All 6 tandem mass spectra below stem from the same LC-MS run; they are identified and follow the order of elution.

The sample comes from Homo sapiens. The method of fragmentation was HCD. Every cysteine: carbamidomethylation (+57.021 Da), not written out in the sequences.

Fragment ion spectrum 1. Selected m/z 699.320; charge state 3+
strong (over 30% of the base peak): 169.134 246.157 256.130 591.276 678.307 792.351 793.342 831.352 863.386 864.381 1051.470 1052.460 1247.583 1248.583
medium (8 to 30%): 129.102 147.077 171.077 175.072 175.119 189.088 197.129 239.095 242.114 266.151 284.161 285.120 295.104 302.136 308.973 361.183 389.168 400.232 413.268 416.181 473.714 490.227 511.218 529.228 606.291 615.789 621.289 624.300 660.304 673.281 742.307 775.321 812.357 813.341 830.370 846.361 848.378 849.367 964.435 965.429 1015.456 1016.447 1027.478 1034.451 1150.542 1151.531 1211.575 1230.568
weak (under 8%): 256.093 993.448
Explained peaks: [(175.119, "y1"), (246.157, "y2"), (361.183, "y3"), (490.227, "y4"), (591.276, "y5"), (678.307, "y6"), (792.351, "y7"), (863.386, "y8"), (964.435, "y9"), (1051.470, "y10"), (1150.542, "y11"), (1247.583, "y12"), (624.300, "y12^2"), (175.072, "b2"), (389.168, "b4"), (849.367, "b10"), (660.304, "y6-H2O"), (775.321, "y7-NH3"), (846.361, "y8-NH3"), (473.714, "y9-H2O^2"), (1034.451, "y10-NH3"), (1230.568, "y12-NH3"), (615.789, "y12-NH3^2"), (256.130, "b3-H2O"), (529.228, "b6-H2O"), (673.281, "b8-H2O"), (831.352, "b10-H2O"), (1027.478, "b12-H2O"), (147.077, "a2"), (169.134, "int. PV-CO"), (171.077, "int. ST-H2O"), (189.088, "int. ST"), (197.129, "int. PV"), (266.151, "int. PVS-H2O"), (284.161, "int. PVS"), (302.136, "int. SVN(deam)"), (1248.583, "y12 isotope")]
First choice: SSVN(deam)SAGSSAPVSTANSTEDAR, 99%
Monoisotopic mass: 2094.9301 Da
Protein: Raftlin (RFTN1, Q14699)

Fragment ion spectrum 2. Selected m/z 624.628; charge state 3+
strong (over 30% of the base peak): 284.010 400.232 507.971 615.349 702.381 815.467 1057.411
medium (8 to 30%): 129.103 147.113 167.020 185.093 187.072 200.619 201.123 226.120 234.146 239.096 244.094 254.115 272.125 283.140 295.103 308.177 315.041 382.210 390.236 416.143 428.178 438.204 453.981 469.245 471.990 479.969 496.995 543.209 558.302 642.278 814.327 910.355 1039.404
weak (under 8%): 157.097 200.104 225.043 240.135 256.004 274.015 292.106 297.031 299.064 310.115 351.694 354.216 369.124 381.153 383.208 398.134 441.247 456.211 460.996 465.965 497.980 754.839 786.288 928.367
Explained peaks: [(147.113, "y1"), (234.146, "y2"), (390.236, "y4"), (615.349, "y6"), (308.177, "y6^2"), (702.381, "y7"), (351.694, "y7^2"), (815.467, "y8"), (185.093, "b2"), (272.125, "b3"), (456.211, "b5"), (642.278, "b7"), (814.327, "b9"), (928.367, "b11"), (1057.411, "b12"), (129.103, "y1-H2O"), (254.115, "b3-H2O"), (438.204, "b5-H2O"), (910.355, "b11-H2O"), (1039.404, "b12-H2O"), (157.097, "a2"), (187.072, "int. GE"), (201.123, "int. LS"), (226.120, "int. PQ"), (244.094, "int. GEG"), (283.140, "int. PQG"), (382.210, "int. PQGV"), (428.178, "int. PSGEG"), (469.245, "int. PQGVS"), (543.209, "int. PSGEGD")]
First choice: PSSPSGEGDGGELSPQGVSK, 99%
Monoisotopic mass: 1870.8545 Da
Protein: Raftlin (RFTN1, Q14699)

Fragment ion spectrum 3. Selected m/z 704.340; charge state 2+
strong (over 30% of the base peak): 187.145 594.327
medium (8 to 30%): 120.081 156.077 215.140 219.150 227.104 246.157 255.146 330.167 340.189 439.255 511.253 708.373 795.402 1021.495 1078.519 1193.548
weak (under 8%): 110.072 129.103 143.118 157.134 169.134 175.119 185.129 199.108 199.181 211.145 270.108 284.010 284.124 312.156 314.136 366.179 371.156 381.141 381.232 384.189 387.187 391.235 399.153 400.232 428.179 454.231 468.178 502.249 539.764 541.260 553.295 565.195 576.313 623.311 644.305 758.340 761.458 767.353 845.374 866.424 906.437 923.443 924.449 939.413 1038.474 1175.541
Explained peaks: [(156.077, "y1"), (255.146, "y2"), (384.189, "y3"), (594.327, "y5"), (708.373, "y6"), (795.402, "y7"), (924.449, "y8"), (1021.495, "y9"), (511.253, "y9^2"), (1078.519, "y10"), (539.764, "y10^2"), (1193.548, "y11"), (215.140, "b2"), (330.167, "b3"), (387.187, "b4"), (366.179, "y3-H2O"), (576.313, "y5-H2O"), (906.437, "y8-H2O"), (502.249, "y9-H2O^2"), (1175.541, "y11-H2O"), (312.156, "b3-H2O"), (187.145, "a2"), (199.108, "int. PE-CO"), (211.145, "int. PL"), (227.104, "int. PE"), (270.108, "int. DGP"), (284.124, "int. GPE"), (314.136, "int. PES"), (340.189, "int. PLE"), (371.156, "int. GPES"), (399.153, "int. DGPE"), (428.179, "int. PESN"), (439.255, "int. PLEV"), (454.231, "int. NPLE"), (110.072, "immonium H")]
First choice: TLDGPESNPLEVH, 90%
Monoisotopic mass: 1406.6678 Da
Protein: Raftlin (RFTN1, Q14699)

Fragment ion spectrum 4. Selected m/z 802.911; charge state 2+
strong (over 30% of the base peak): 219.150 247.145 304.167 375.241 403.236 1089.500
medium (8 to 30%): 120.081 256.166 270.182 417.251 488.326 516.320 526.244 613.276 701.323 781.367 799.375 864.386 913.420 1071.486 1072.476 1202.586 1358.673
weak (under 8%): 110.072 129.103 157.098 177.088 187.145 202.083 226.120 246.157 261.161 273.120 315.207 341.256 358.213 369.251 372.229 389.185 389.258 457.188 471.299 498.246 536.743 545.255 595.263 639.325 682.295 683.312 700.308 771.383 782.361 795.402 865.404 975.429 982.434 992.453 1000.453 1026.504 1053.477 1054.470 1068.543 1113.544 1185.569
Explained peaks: [(177.088, "y2"), (701.323, "y7"), (864.386, "y8"), (992.453, "y9"), (1089.500, "y10"), (545.255, "y10^2"), (1202.586, "y11"), (1358.673, "y13"), (247.145, "b2"), (304.167, "b3"), (403.236, "b4"), (516.320, "b5"), (273.120, "y3-H2O"), (683.312, "y7-H2O"), (975.429, "y9-NH3"), (1071.486, "y10-H2O"), (1072.476, "y10-NH3"), (536.743, "y10-NH3^2"), (219.150, "a2"), (375.241, "a4"), (488.326, "a5"), (129.103, "int. VG-CO"), (157.098, "int. VG"), (202.083, "int. NS"), (226.120, "int. PQ"), (256.166, "int. VGV"), (270.182, "int. GVI"), (369.251, "int. VGVI"), (389.185, "int. PQY"), (526.244, "int. PQYH"), (613.276, "int. PQYHS"), (700.308, "int. PQYHSS"), (110.072, "immonium H"), (120.081, "immonium F")]
First choice: FVGVIPQYHSSVNSA, 99%
Monoisotopic mass: 1603.7995 Da
Protein: Raftlin (RFTN1, Q14699)

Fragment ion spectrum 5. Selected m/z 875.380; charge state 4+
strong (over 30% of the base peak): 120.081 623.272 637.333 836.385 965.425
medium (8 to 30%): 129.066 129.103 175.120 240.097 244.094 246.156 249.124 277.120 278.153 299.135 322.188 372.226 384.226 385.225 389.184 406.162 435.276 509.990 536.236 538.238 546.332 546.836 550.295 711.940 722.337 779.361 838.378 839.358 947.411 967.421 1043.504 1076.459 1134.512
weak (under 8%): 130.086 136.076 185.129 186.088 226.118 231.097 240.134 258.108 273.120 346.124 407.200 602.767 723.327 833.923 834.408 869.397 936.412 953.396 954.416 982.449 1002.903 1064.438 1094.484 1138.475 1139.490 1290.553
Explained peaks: [(278.153, "y2"), (407.200, "y3"), (536.236, "y4"), (623.272, "y5"), (722.337, "y6"), (779.361, "y7"), (836.385, "y8"), (965.425, "y9"), (1139.490, "b21^2"), (129.103, "y1-H2O"), (130.086, "y1-NH3"), (389.184, "y3-H2O"), (947.411, "y9-H2O"), (1076.459, "y10-NH3"), (538.238, "y10-H2O^2"), (602.767, "y11-NH3^2"), (953.396, "y18-H2O^2"), (244.094, "int. AGD"), (273.120, "int. SGQ"), (346.124, "int. SEE")]
First choice: (ac)-EKNLEDQSSKAGDMGNCVSGQQQEGGVSEEMK, 85%; or something unlisted, 15%
Monoisotopic mass: 3497.4981 Da
Protein: Raftlin (RFTN1, Q14699)

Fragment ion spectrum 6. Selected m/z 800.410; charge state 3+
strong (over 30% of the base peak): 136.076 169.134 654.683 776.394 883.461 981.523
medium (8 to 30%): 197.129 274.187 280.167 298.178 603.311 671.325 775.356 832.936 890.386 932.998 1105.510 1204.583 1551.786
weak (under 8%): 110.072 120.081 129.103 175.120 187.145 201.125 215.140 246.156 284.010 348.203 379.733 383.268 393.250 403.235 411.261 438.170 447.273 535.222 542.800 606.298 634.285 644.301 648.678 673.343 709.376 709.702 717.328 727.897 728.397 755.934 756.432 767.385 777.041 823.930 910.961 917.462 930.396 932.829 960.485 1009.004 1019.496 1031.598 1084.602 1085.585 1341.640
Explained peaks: [(776.394, "y8"), (1204.583, "y12"), (1341.640, "y13"), (671.325, "y13^2"), (727.897, "y14^2"), (1551.786, "y15"), (832.936, "y16^2"), (883.461, "y17^2"), (932.998, "y18^2"), (981.523, "y19^2"), (654.683, "y19^3"), (438.170, "b3"), (535.222, "b4"), (634.285, "b5"), (767.385, "y15-H2O^2"), (823.930, "y16-H2O^2"), (717.328, "b6-H2O"), (169.134, "int. PV-CO"), (197.129, "int. PV"), (110.072, "immonium H"), (136.076, "immonium Y")]
First choice: (pyro)-QYYPVTIPLHVSKNGQTVSGLD, 90%
Monoisotopic mass: 2398.2169 Da
Protein: Raftlin (RFTN1, Q14699)